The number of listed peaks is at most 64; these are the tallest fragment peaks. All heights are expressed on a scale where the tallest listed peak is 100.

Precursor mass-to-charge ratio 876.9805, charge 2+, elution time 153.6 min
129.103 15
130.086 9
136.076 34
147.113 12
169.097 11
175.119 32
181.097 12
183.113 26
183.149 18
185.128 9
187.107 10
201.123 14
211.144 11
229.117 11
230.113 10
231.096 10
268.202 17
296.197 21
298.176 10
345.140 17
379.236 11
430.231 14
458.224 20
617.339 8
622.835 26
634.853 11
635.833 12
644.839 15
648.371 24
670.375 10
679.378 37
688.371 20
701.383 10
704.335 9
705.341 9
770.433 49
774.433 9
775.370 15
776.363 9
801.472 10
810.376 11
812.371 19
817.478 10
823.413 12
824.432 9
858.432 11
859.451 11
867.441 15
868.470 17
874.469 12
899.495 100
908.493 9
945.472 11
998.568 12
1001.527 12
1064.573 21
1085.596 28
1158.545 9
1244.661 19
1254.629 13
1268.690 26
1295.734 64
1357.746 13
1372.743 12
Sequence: LDTGAPISVPVGEATLGR
ID confidence: 45%
Alternatives: IDTGAPISVPVGEATLGR (45%)
The sequence fits with Ile and with Leu.
Explained peaks under the best match: 175.119 (y1) | 899.495 (y9) | 998.568 (y10) | 1085.596 (y11) | 1295.734 (y13) | 648.371 (y13++) | 229.117 (b2) | 458.224 (b5) | 201.123 (a2) | 430.231 (a5) | 868.470 (p-NH3++) | 230.113 (internal TGA) | 296.197 (internal VPV) | 298.176 (internal PIS) | 345.140 (internal DTGA)

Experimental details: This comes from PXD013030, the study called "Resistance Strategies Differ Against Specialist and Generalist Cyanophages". The proteins had been digested by trypsin. Instrument: Q Exactive, HCD.